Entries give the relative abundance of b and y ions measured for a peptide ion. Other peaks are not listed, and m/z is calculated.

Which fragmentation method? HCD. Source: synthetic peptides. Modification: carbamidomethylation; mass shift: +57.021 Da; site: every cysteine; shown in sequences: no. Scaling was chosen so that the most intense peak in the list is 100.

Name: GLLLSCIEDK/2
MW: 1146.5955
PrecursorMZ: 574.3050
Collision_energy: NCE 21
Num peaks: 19
147.11 2 y1
171.11 17 b2
262.14 7 y2
284.20 66 b3
391.18 7 y3
397.28 27 b4
432.71 4 y7++
484.31 8 b5
489.25 54 y8++
504.27 3 y4
545.79 1 y9++
644.34 1 b6
664.30 16 y5
751.33 100 y6
757.43 3 b7
864.41 75 y7
886.47 4 b8
977.50 32 y8
1001.50 2 b9

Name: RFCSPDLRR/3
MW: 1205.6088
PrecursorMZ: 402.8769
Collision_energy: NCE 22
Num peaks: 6
175.12 3 y1
222.66 100 y3++
516.76 2 b8++
525.76 3 y8++
551.24 2 b4
763.32 27 b6

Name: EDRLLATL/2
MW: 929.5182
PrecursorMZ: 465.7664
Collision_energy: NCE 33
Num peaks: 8
132.10 66 y1
233.15 46 y2
401.18 20 b3
514.26 19 b4
627.35 54 b5
698.38 100 b6
799.43 28 b7
801.48 4 y7

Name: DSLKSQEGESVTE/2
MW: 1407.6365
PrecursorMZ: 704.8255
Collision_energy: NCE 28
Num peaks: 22
148.06 19 y1
203.07 5 b2
249.11 100 y2
316.15 3 b3
330.17 2 b6++
348.18 4 y3
423.20 2 b8++
435.21 3 y4
444.25 3 b4
487.72 6 b9++
531.24 7 b10++
621.27 2 y6
631.30 18 b12++
659.34 9 b6
750.32 1 y7
788.38 12 b7
845.40 9 b8
965.41 1 y9
974.44 13 b9
1061.47 14 b10
1093.50 3 y10
1160.54 13 b11

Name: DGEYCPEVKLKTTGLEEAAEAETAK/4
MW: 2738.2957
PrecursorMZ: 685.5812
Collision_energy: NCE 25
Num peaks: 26
147.11 17 y1
173.06 33 b2
218.15 8 y2
302.10 58 b3
360.18 8 y7++
395.70 8 y8++
448.24 17 y4
465.16 17 b4
519.28 58 y5
625.19 17 b5
648.32 92 y6
650.64 25 b17+++
674.32 17 b18+++
705.71 25 y20+++
719.36 100 y7
759.05 33 y21+++
790.39 50 y8
813.41 67 y22+++
846.42 8 b15++
856.42 8 y23+++
875.43 8 y24+++
910.94 25 b16++
919.44 25 y9
975.46 50 b17++
1010.98 17 b18++
1058.06 17 y20++